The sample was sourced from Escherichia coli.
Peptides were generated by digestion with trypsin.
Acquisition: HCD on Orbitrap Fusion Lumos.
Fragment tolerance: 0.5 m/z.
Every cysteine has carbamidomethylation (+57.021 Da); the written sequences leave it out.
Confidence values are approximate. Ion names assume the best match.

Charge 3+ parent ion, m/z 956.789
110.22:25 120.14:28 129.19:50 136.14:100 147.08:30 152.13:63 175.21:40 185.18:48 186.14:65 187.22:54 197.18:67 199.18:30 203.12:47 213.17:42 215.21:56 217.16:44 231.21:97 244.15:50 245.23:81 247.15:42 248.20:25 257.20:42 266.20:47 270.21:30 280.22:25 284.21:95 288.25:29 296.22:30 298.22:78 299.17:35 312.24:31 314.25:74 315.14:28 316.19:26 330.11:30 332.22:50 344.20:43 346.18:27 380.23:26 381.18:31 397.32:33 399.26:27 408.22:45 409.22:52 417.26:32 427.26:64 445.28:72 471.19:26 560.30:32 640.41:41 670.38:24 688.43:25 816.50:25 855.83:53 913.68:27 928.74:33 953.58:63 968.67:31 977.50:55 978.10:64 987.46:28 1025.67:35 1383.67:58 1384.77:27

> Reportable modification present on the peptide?
Nope.

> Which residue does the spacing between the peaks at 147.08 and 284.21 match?
The match is histidine (H): gap 137.13, residue mass 137.06.

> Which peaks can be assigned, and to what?
147.08 is y1 +K, 284.21 is y2 +H, 397.32 is y3 +L, 199.18 is y3^2, 560.30 is y4 +Y, 688.43 is y5 +Q, 816.50 is y6 +Q, 953.58 is y7 +H, 1383.67 is y11, 855.83 is y13^2 +YY, 977.50 is y15^2 +PF, 215.21 is b2 +IT, 445.28 is b4 +TE, 129.19 is y1-H2O, 266.20 is y2-H2O, 380.23 is y3-NH3, 670.38 is y5-H2O, 197.18 is b2-H2O, 298.22 is b3-H2O, 427.26 is b4-H2O, 288.25 is a3, 110.22 is immonium H, 120.14 is immonium F, 136.14 is immonium Y, 1384.77 is y11+i

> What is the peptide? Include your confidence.
* ITTEIANATPFYYAEDDHQQYLHK [0.99]

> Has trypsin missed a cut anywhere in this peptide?
There are none.

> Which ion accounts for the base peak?
At m/z 136.14: immonium Y, corresponding to the immonium ion of tyrosine.

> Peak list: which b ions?
b2 and b4.

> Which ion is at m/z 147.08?
Peak at m/z 147.08, assigned y1: the last residue (K), charge 1+.